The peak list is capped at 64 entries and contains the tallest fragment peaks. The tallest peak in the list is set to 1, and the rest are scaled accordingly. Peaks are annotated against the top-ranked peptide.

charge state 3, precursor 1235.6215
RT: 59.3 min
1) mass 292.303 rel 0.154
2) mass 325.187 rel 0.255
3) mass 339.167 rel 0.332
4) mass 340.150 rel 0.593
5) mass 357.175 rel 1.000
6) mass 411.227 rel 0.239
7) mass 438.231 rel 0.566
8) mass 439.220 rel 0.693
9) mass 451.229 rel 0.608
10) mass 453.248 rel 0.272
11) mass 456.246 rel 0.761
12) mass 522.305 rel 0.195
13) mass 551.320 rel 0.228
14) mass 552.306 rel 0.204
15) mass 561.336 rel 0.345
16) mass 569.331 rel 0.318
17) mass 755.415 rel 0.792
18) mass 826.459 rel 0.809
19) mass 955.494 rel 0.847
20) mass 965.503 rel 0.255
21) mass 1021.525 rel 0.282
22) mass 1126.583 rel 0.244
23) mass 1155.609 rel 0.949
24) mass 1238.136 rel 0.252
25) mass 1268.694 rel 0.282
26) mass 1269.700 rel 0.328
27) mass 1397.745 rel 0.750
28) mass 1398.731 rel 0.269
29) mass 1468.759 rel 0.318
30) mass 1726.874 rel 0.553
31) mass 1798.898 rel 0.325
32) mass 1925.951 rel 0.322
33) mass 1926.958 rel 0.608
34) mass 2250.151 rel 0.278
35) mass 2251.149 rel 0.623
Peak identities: 561.336: y5, 755.415: y7, 826.459: y8, 955.494: y9, 1155.609: y11, 1268.694: y12, 1397.745: y13, 1468.759: y14, 1726.874: y16, 1925.951: y18, 2250.151: y21, 1238.136: y24^2, 357.175: b3, 456.246: b4, 569.331: b5, 339.167: b3-H2O, 340.150: b3-NH3, 438.231: b4-H2O, 439.220: b4-NH3, 551.320: b5-H2O, 552.306: b5-NH3, 325.187: PQV internal, 451.229: PGAPQ internal, 453.248: PQVQ internal, 1269.700: y12 M+1, 1926.958: y18 M+1, 2251.149: y21 M+1
Likeliest peptide: QVEVIVDTGAM(+15.99)APGAPQVQAEEAELTVEAGHTATLR
ID confidence: very likely
Runners-up: none
Mods: oxidation on M11
Chemical formula: C157H258N44O57S
Share of listed intensity explained: 88%
Bonds covered: 15 of 35
From protein: Basement membrane-specific heparan sulfate proteoglycan core protein (HSPG2, P98160)
Residues: 3197-3232
Neutral mass: 3703.843 Da
Order not shown by the fragments: Q1-E3, V6-A12, P13-A15, P16-V18, Q19-A20, T26-V27, G30-H31, T32-R36

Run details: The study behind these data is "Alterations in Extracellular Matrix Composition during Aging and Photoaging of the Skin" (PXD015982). Taxonomy: Homo sapiens. Sample conditions: material: skin, hip. The protein sample was treated with trypsin for digestion. What were the spectra measured on? LTQ Orbitrap Velos.